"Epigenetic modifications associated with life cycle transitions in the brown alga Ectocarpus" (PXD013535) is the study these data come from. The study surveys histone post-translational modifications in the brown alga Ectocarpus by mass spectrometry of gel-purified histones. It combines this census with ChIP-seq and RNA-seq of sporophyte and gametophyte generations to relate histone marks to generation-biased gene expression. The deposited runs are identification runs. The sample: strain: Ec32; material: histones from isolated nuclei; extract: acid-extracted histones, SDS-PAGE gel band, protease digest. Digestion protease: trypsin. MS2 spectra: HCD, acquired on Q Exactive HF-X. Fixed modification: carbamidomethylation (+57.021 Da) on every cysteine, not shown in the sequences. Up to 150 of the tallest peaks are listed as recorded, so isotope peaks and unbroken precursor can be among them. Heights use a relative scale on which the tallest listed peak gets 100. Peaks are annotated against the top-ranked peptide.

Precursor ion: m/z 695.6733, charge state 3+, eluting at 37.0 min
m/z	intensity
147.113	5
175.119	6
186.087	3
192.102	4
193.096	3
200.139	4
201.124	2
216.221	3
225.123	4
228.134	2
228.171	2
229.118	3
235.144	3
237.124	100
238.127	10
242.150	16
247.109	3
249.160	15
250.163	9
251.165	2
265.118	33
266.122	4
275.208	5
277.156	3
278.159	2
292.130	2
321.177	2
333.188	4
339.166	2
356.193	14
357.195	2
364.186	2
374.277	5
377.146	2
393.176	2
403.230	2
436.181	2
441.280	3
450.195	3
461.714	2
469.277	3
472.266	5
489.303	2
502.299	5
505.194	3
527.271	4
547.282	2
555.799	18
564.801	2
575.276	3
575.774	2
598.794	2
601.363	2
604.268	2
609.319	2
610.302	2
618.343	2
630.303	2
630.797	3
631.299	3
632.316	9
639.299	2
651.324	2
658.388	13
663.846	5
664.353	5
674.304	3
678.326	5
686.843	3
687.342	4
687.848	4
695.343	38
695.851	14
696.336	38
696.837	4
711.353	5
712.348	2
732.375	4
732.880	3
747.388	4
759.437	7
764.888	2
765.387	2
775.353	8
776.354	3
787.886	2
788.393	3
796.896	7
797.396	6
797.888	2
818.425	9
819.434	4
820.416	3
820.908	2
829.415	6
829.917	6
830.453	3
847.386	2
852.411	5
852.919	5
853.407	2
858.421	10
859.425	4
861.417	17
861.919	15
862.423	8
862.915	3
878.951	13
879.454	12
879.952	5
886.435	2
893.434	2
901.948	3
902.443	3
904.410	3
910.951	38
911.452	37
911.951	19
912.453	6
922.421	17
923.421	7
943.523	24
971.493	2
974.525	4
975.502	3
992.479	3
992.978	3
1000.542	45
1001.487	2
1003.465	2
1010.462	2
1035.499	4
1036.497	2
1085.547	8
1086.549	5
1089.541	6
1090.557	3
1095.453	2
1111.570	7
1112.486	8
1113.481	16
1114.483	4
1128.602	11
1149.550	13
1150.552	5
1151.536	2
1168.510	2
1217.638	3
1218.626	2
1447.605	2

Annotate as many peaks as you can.
147.113	y1
228.134	internal GVA
237.124	a2
238.127	a2 isotope
247.109	b2-H2O
265.118	b2
266.122	b2 isotope
275.208	y2
364.186	b3
374.277	y3
489.303	y4
505.194	internal VEEM(ox)
609.319	y11 2+
618.343	y5
732.375	y13 2+
732.880	y13 2+ isotope
747.388	y6
787.886	y14-H2O 2+
788.393	y14-H2O 2+ isotope
796.896	y14 2+
797.396	y14 2+ isotope
818.425	y7
819.434	y7 isotope
829.415	y15-CH4SO 2+
829.917	y15-CH4SO 2+ isotope
852.411	y15-H2O 2+
852.919	y15-H2O 2+ isotope
861.417	y15 2+
861.919	y15 2+ isotope
862.423	y15 2+ 2nd isotope
878.951	y16-CH4SO 2+
879.454	y16-CH4SO 2+ isotope
879.952	y16-CH4SO 2+ 2nd isotope
901.948	y16-H2O 2+
902.443	y16-H2O 2+ isotope
910.951	y16 2+
911.452	y16 2+ isotope
911.951	y16 2+ 2nd isotope
912.453	y16 2+ 3rd isotope
992.479	y17 2+
992.978	y17 2+ isotope
1089.541	y10
1168.510	b10
1217.638	y11

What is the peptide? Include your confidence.
TYVEEM(ox)VKDGVAEEDVKK (confidence 0.99)
Probably mixed in: LQNIFTM(ox)GHGTR (2+), giving y1 175.119, b2 242.150, y3 333.188, b3 356.193, b4 469.277, y5 527.271, y6 674.304, y7 775.353, y8 922.421, y9 1035.499, y10 1149.550